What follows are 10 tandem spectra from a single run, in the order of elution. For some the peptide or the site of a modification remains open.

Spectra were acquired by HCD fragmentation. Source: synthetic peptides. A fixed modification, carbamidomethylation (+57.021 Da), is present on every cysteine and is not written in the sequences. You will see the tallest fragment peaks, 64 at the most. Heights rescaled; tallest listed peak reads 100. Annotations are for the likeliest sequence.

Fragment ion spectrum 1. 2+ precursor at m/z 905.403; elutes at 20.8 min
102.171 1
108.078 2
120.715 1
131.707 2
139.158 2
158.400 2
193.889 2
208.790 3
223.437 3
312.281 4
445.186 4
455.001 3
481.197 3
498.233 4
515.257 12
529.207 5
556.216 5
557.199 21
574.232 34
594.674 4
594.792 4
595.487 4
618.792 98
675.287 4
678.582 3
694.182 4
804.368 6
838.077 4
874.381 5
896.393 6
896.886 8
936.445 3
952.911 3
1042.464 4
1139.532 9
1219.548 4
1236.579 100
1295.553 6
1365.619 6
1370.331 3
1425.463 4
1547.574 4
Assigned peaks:
515.26 → y4
675.29 → y5
874.38 → y8
1042.46 → y10
1139.53 → y11
1236.58 → y12
618.79 → y12(2+)
1365.62 → y13
804.37 → y16(2+)
445.19 → b5
574.23 → b6
1295.55 → b14
498.23 → y4-NH3
1219.55 → y12-NH3
556.22 → b6-H2O
557.20 → b6-NH3
896.39 → precursor-H2O(2+)
896.89 → precursor-NH3(2+)
Peptide matches:
#1 MAGNAEPPPAGAACPQDR (fairly confident, 90%)

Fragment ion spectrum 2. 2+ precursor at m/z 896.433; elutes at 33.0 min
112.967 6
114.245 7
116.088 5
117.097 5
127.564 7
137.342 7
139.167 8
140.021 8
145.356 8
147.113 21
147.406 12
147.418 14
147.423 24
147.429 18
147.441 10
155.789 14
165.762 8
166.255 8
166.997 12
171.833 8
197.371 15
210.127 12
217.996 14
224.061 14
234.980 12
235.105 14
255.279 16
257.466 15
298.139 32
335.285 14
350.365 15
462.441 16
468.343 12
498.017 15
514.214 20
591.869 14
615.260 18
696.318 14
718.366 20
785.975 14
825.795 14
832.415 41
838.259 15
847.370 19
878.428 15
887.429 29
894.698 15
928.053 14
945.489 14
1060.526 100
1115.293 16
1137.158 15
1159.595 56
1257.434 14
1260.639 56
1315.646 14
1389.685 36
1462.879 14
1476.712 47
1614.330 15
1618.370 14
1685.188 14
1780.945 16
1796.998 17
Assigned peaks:
147.11 → y1
718.37 → y6
832.42 → y7
945.49 → y8
1060.53 → y9
1159.60 → y10
1260.64 → y11
1389.69 → y12
1476.71 → y13
847.37 → b8
298.14 → b3-H2O
514.21 → b5-H2O
615.26 → b6-H2O
887.43 → precursor-H2O(2+)
Peptide matches:
#1 DSISETVDLNNQETVK (confident, 99%)

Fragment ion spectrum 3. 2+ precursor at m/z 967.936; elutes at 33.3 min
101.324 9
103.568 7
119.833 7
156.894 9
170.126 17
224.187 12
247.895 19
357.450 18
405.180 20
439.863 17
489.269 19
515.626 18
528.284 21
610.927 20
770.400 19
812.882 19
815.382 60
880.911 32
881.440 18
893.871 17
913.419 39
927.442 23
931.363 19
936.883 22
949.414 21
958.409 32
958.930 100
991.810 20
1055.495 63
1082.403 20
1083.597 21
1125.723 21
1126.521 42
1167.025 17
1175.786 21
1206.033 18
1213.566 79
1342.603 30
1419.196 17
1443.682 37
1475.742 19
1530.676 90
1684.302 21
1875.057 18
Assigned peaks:
881.44 → y7
1055.50 → y9
1126.52 → y10
1213.57 → y11
1342.60 → y12
1443.68 → y13
1530.68 → y14
815.38 → y15(2+)
880.91 → y16(2+)
405.18 → b4
958.93 → precursor-H2O(2+)
Peptide matches:
#1 SSMVSTESASSTYEELAR (confident, 99%)

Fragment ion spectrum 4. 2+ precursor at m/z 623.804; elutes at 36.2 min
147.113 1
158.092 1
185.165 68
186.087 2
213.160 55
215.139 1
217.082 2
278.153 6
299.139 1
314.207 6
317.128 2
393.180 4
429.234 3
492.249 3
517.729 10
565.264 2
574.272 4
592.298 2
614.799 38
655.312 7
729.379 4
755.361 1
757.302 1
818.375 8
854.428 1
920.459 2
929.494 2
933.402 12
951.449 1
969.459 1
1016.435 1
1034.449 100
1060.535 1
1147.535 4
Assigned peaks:
147.11 → y1
278.15 → y2
393.18 → y3
492.25 → y4
655.31 → y5
818.38 → y6
933.40 → y7
1034.45 → y8
517.73 → y8(2+)
1147.54 → y9
574.27 → y9(2+)
213.16 → b2
314.21 → b3
429.23 → b4
592.30 → b5
755.36 → b6
854.43 → b7
969.46 → b8
1016.44 → y8-H2O
565.26 → y9-H2O(2+)
951.45 → b8-H2O
185.17 → a2
614.80 → precursor-H2O(2+)
215.14 → internal IT
217.08 → internal TD
Peptide matches:
#1 VITDYYVDMK (confident, 99%)

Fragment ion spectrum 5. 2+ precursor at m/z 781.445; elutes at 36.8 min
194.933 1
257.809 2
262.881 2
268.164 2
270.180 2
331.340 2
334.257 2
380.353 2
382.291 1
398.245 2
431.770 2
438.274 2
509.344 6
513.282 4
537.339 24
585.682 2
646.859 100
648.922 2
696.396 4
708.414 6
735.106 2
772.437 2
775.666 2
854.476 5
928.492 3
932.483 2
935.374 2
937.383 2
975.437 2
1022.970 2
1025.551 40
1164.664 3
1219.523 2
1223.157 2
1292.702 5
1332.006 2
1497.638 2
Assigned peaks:
398.25 → y4
708.41 → y7
928.49 → y9
1025.55 → y10
513.28 → y10(2+)
1292.70 → y13
646.86 → y13(2+)
696.40 → y14(2+)
270.18 → b3
537.34 → b6
854.48 → b9
1164.66 → b12
509.34 → a6
772.44 → precursor-H2O(2+)
268.16 → internal PGL
Peptide matches:
#1 LGVPGLPGYPGRPGPK (fairly confident, 90%)

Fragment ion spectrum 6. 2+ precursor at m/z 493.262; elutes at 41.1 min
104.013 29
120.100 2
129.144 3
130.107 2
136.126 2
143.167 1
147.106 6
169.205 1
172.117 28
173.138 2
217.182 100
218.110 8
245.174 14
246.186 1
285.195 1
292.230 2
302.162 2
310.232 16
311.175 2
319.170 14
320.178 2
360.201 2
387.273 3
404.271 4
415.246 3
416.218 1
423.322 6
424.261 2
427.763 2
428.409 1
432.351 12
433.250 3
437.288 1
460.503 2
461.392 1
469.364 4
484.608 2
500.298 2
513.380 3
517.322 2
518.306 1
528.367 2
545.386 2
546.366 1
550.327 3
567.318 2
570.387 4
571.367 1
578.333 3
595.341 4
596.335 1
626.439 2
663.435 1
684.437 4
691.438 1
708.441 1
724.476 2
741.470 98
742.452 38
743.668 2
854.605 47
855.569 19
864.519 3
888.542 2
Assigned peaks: -
Peptide matches:
#1 MLGNFLYK (tentative, 60%)
#2 something else (tentative, 40%)

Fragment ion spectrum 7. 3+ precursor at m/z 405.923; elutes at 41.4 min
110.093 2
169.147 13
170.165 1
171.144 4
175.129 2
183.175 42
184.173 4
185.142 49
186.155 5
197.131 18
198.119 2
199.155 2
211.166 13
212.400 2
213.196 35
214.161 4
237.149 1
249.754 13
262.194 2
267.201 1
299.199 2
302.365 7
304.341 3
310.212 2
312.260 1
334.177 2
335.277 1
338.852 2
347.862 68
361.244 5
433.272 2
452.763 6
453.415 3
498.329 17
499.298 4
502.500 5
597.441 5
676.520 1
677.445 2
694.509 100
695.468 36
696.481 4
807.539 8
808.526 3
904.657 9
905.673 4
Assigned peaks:
452.76 → y8(2+)
Peptide matches:
#1 IVVPIPVHVSR (tentative, 60%)
#2 something else (tentative, 40%)

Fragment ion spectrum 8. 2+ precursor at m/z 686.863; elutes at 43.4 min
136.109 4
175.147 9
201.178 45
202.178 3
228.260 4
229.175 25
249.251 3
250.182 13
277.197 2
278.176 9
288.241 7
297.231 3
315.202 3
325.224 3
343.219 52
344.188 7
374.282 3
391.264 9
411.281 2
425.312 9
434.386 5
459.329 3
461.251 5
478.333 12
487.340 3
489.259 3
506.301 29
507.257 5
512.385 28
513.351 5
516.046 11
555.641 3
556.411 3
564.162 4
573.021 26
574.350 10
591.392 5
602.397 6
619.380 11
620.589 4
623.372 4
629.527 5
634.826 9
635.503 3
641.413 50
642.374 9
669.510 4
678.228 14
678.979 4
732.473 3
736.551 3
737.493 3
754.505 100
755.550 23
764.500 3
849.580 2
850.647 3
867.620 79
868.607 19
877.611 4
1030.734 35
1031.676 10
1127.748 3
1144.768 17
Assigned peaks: -
Peptide matches:
#1 DLNYLLESHLR (tentative, 60%)
#2 something else (tentative, 40%)

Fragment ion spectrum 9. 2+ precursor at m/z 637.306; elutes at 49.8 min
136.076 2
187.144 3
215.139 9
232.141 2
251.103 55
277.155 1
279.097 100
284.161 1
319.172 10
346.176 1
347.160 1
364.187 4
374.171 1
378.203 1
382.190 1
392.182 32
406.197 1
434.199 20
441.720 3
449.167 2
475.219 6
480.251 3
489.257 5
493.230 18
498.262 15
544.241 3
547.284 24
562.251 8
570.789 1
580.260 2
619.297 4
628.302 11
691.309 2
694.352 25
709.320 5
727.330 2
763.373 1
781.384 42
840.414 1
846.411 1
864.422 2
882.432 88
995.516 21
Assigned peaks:
232.14 → y2
319.17 → y3
434.20 → y4
547.28 → y5
694.35 → y6
781.38 → y7
882.43 → y8
441.72 → y8(2+)
995.52 → y9
498.26 → y9(2+)
279.10 → b2
392.18 → b3
493.23 → b4
580.26 → b5
727.33 → b6
840.41 → b7
763.37 → y7-H2O
382.19 → y7-H2O(2+)
864.42 → y8-H2O
489.26 → y9-H2O(2+)
570.79 → y10-H2O(2+)
374.17 → b3-H2O
475.22 → b4-H2O
562.25 → b5-H2O
709.32 → b6-H2O
251.10 → a2
364.19 → a3
628.30 → precursor-H2O(2+)
187.14 → internal IT-CO
215.14 → internal IT
277.16 → internal YI
378.20 → internal YIT
136.08 → imm(Y)
Peptide matches:
#1 DYITSFLDSGR (confident, 99%)

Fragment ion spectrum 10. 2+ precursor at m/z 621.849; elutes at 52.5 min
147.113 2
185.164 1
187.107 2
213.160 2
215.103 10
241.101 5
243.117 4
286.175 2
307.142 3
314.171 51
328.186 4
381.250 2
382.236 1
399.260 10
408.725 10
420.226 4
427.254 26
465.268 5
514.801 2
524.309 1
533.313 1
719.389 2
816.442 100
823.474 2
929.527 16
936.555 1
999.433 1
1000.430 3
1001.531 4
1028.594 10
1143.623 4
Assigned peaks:
147.11 → y1
307.14 → y2
420.23 → y3
533.31 → y4
719.39 → y5
816.44 → y6
408.73 → y6(2+)
929.53 → y7
465.27 → y7(2+)
1028.59 → y8
514.80 → y8(2+)
1143.62 → y9
215.10 → b2
314.17 → b3
427.25 → b4
524.31 → b5
823.47 → b7
936.56 → b8
187.11 → a2
286.18 → a3
399.26 → a4
185.16 → internal VL-CO
213.16 → internal VL
328.19 → internal DVL
Peptide matches:
#1 VDVLPWIICK (confident, 99%)